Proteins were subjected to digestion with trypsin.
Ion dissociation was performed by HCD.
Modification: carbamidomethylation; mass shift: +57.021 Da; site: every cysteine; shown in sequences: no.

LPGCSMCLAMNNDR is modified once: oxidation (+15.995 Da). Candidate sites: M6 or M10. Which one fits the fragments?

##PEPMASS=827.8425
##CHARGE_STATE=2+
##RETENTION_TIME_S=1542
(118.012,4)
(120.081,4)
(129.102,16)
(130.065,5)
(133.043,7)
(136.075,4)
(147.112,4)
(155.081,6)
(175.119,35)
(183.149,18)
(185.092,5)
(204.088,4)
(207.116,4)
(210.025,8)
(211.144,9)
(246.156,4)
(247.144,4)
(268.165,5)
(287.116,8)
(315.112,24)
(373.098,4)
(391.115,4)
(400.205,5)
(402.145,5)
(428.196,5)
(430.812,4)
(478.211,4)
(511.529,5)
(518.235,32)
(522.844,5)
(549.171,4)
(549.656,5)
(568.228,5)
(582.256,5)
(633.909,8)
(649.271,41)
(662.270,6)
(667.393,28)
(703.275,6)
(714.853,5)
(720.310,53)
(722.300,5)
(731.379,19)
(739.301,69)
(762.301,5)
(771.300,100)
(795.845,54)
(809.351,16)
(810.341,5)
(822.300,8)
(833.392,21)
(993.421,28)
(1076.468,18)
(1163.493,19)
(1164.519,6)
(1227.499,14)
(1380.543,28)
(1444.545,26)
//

For y5 at 649.271, y6 at 720.310 and y8 at 993.421, M6 gives a match and placement on M10 gives none. It is on M6, making the peptide LPGCSM[Oxidation]CLAMNNDR.

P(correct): 99%
What each peak is:
y1	175.119
y4	518.235
y5	649.271
y6	720.310
y7	833.392
y8	993.421
y10	1227.499
y12	1444.545
y13 2+	771.300
b2	211.144
b3	268.165
b4	428.196
b6	662.270
b7	822.300
y6-NH3	703.275
y9-CH4SO	1076.468
y10-CH4SO	1163.493
y12-CH4SO	1380.543
y13-CH4SO 2+	739.301
y13-H2O 2+	762.301
a2	183.149
prec-CH4SO 2+	795.845
internal-PG	155.081
internal-PGC	315.112
internal-PGCS	402.145
immonium C(cam)	133.043